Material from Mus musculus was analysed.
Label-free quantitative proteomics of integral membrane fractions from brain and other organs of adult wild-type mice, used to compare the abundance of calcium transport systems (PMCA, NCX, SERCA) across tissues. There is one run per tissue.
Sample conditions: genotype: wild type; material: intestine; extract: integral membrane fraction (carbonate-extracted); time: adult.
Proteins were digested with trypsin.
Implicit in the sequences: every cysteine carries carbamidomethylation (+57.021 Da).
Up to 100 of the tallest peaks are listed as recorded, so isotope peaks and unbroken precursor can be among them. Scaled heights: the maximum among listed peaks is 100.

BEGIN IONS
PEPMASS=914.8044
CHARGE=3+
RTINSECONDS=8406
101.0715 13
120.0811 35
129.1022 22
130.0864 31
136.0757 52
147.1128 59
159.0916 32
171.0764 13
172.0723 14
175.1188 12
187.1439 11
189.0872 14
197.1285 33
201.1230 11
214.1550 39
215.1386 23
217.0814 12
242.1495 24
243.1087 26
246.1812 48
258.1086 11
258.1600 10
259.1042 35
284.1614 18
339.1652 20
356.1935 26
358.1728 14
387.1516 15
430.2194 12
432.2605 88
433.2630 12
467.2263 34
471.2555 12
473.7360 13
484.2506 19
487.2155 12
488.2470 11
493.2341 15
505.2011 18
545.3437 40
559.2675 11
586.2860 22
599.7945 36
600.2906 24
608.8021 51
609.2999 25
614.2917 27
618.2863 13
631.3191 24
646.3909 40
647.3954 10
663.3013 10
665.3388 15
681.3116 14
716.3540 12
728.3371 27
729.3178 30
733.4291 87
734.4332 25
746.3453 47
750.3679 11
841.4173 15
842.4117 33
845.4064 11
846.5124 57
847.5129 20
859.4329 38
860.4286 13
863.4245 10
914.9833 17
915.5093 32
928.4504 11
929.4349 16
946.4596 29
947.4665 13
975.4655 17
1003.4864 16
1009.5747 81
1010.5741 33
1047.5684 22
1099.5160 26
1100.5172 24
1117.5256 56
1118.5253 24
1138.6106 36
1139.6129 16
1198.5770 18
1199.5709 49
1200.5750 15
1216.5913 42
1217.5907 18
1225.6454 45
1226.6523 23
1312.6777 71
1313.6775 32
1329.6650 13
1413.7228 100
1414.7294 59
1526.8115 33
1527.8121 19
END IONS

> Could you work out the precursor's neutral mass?
First m/z − 1.00728, then × 3: 2741.391 Da.

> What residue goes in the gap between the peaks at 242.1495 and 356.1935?
Subtraction gives 114.0440, which matches the residue mass of asparagine (N) (114.0429).

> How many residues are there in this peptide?
The peptide is 24 residues long.

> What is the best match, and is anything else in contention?
QINQFDLSGNVITSSEYLSTLWVK
Reliability: 99%

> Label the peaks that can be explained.
101.0715 -> a1+, 120.0811 -> imm. F, 129.1022 -> y1-H2O+, 130.0864 -> y1-NH3+, 136.0757 -> imm. Y, 147.1128 -> y1+, 159.0916 -> imm. W, 171.0764 -> internal-TS-H2O, 172.0723 -> internal-GN, 187.1439 -> internal-IT-CO, 189.0872 -> internal-TS, 197.1285 -> internal-IT-H2O, 201.1230 -> internal-LS, 214.1550 -> a2+, 215.1386 -> internal-IT, 217.0814 -> internal-SE, 242.1495 -> b2+, 243.1087 -> internal-NQ, 246.1812 -> y2+, 259.1042 -> internal-SGN, 339.1652 -> b3-NH3+, 356.1935 -> b3+, 358.1728 -> internal-SGNV, 432.2605 -> y3+, 433.2630 -> y3+ isotope, 467.2263 -> b4-NH3+, 484.2506 -> b4+, 488.2470 -> internal-STLW, 505.2011 -> internal-NQFD, 545.3437 -> y4+, 614.2917 -> b5-NH3+, 631.3191 -> b5+, 646.3909 -> y5+, 647.3954 -> y5+ isotope, 728.3371 -> b6-H2O+, 729.3178 -> b6-NH3+, 733.4291 -> y6+, 734.4332 -> y6+ isotope, 746.3453 -> b6+, 841.4173 -> b7-H2O+, 842.4117 -> b7-NH3+, 846.5124 -> y7+, 847.5129 -> y7+ isotope, 859.4329 -> b7+, 860.4286 -> b7+ isotope, 928.4504 -> b8-H2O+, 929.4349 -> b8-NH3+, 946.4596 -> b8+, 947.4665 -> b8+ isotope, 1003.4864 -> b9+, 1009.5747 -> y8+, 1010.5741 -> y8+ isotope, 1099.5160 -> b10-H2O+, 1100.5172 -> b10-H2O+ isotope, 1117.5256 -> b10+, 1118.5253 -> b10+ isotope, 1138.6106 -> y9+, 1139.6129 -> y9+ isotope, 1198.5770 -> b11-H2O+, 1199.5709 -> b11-NH3+, 1200.5750 -> b11-NH3+ isotope, 1216.5913 -> b11+, 1217.5907 -> b11+ isotope, 1225.6454 -> y10+, 1226.6523 -> y10+ isotope, 1312.6777 -> y11+, 1313.6775 -> y11+ isotope, 1413.7228 -> y12+, 1414.7294 -> y12+ isotope, 1526.8115 -> y13+, 1527.8121 -> y13+ isotope

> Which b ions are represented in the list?
b2, b3, b4, b5, b6, b7, b8, b9, b10 and b11.

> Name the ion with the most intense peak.
m/z 1413.7228 is assigned as y12+, that is, the last 12 residues (TSSEYLSTLWVK), charge 1+.

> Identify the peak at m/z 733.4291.
m/z 733.4291 = y6+; the last 6 residues (STLWVK), charge 1+.